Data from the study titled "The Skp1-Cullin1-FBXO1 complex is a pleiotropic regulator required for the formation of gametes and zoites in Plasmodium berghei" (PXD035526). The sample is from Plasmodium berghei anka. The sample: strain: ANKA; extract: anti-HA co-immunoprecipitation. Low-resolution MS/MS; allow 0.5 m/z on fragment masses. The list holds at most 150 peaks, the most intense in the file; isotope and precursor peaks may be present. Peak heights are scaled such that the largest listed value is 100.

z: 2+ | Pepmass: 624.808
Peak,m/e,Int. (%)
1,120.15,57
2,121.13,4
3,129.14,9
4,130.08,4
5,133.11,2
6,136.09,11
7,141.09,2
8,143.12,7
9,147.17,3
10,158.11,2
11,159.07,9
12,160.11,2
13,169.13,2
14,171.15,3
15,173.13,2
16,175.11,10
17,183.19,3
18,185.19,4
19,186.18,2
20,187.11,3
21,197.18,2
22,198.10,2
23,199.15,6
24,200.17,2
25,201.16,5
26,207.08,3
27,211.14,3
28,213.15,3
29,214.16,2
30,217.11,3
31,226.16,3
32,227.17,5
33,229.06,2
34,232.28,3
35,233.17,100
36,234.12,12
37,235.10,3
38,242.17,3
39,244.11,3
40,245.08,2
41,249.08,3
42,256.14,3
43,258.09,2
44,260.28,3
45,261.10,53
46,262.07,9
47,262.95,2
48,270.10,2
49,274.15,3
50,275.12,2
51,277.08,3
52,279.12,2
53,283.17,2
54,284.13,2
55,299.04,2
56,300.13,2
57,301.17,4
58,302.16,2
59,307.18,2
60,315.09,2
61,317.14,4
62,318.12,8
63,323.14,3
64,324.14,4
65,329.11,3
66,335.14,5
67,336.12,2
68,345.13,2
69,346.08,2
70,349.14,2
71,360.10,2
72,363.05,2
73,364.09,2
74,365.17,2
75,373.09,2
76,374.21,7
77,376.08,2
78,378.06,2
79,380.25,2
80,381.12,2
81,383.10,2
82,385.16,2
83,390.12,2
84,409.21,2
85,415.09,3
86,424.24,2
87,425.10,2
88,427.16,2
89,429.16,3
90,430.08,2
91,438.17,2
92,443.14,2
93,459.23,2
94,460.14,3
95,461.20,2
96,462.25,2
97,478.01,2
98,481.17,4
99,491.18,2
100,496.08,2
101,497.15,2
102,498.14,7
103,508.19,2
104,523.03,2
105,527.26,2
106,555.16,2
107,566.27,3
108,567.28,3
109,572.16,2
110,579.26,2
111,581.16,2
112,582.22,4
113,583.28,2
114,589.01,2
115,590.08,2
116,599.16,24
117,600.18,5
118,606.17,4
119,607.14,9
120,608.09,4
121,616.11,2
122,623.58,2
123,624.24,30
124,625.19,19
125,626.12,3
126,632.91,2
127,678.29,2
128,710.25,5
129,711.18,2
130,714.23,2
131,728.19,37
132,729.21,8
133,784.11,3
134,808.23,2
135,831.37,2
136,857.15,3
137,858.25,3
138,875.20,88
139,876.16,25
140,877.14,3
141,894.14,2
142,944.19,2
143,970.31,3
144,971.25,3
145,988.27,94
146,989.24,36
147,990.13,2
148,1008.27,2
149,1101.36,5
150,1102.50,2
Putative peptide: FIIFETYC(cam)R - 0.99
Modified residues: carbamidomethylation on C8 | Monoisotopic mass: 1247.6009 Da | Precursor neutral mass: 1247.601 Da | Order not shown by the fragments: F1-I2
Peak identities:
y1	175.11
y2	335.14
y3	498.14
y4	599.16
y5	728.19
y6	875.20
y7	988.27
b2	261.10
b3	374.21
y4-18	581.16
y5-18	710.25
y6-17	858.25
a2	233.17
imm(Y)	136.09
y4+i	600.18
y5+i	729.21
y6+i	876.16
y7+i	989.24